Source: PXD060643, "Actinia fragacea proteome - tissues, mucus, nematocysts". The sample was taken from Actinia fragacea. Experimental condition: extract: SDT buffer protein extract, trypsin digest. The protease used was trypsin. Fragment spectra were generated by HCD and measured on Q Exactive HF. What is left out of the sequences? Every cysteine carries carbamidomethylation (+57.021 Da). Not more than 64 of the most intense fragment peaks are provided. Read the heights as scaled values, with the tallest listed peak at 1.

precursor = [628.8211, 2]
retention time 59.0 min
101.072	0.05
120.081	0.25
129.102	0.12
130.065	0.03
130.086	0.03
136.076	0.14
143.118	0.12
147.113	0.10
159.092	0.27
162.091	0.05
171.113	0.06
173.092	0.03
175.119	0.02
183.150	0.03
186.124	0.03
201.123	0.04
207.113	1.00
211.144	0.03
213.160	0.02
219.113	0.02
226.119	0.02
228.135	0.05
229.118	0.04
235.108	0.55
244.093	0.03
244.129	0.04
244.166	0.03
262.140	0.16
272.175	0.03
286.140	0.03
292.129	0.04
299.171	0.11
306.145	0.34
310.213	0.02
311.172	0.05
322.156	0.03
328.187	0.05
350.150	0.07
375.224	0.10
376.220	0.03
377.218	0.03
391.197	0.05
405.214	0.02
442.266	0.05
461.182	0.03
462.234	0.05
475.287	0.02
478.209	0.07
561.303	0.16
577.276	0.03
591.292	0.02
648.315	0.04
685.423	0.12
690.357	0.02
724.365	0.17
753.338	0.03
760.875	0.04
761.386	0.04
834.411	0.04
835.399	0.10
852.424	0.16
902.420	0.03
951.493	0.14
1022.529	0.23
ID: SFAVQYWIDK (prob. 0.99)
Error: +3.1 ppm; Cleavages seen: 8 of 9; Protein: Acidic mammalian chitinase-like (LOC116307680, A0A6P8J1N3); Residues: 242-251; Observed mass: 1255.628 Da; Cleavage: one end was not made by the enzyme; Order not shown by the fragments: S1-F2
Identified fragments:
  101.072 immonium Q
  120.081 immonium F
  129.102 y1-H2O
  130.086 y1-NH3
  136.076 immonium Y
  143.118 internal AV-CO
  147.113 y1
  159.092 immonium W
  171.113 internal AV
  201.123 internal ID-CO
  207.113 a2
  219.113 internal FA
  228.135 internal VQ
  229.118 internal ID
  235.108 b2
  244.129 y2-H2O
  262.140 y2
  292.129 internal QY
  299.171 internal AVQ
  306.145 b3
  322.156 internal YW-CO
  350.150 internal YW
  375.224 y3
  377.218 a4
  391.197 internal VQY
  405.214 b4
  462.234 internal AVQY
  478.209 internal QYW
  561.303 y4
  577.276 internal VQYW
  591.292 internal QYWI
  724.365 y5
  834.411 y6-H2O
  835.399 y6-NH3
  852.424 y6
  951.493 y7
  1022.529 y8